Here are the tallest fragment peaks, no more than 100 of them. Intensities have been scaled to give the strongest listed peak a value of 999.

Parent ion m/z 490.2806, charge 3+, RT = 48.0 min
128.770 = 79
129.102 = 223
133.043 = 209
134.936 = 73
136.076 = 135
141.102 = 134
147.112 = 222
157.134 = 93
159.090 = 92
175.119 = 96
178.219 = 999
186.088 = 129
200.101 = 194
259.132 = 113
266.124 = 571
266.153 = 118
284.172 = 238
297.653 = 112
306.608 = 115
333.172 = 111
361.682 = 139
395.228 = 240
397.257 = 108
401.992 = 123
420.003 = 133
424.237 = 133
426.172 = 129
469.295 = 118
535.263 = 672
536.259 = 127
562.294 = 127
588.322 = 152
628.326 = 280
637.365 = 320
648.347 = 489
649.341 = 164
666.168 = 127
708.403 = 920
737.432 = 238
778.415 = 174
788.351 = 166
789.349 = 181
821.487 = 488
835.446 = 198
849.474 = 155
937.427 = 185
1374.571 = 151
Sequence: HQPTAIIAK[+114.0429]TFK
Confidence: confident, 99%
Modifications: a diglycine remnant of ubiquitin on K9
Elemental formula: C67H109N19O18
Error: +0.1 ppm
Matched intensity: 42%
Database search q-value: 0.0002
From protein: Transketolase (TKT, P29401)
Precursor neutral mass: 1467.820 Da
Order not shown by the fragments: H1-Q2, P3-A5, T10-F11
Peak assignments:
ion	m/z
y5	708.403
b5	535.263
b2	266.124
b6	648.347
y6	821.487
y4	637.365
y3	395.228
y1-H2O	129.102
y1	147.112
internal AK[+114.0429]TF	562.294
b5-H2O++	259.132

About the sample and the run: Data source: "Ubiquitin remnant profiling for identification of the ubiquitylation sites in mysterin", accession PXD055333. The sample under study is from Homo sapiens. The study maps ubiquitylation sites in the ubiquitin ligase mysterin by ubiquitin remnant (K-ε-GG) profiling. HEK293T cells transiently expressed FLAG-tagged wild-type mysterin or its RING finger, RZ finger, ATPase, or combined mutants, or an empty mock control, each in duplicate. Conditions of this sample: strain: HEK293T; material: cells; genotype: mysterin ATPase mutant (K2426A/K2775A) overexpression; extract: K-ε-GG ubiquitin remnant peptide enrichment. Proteins were subjected to digestion with trypsin. The spectra come from Orbitrap Fusion Lumos, and fragmentation was by HCD.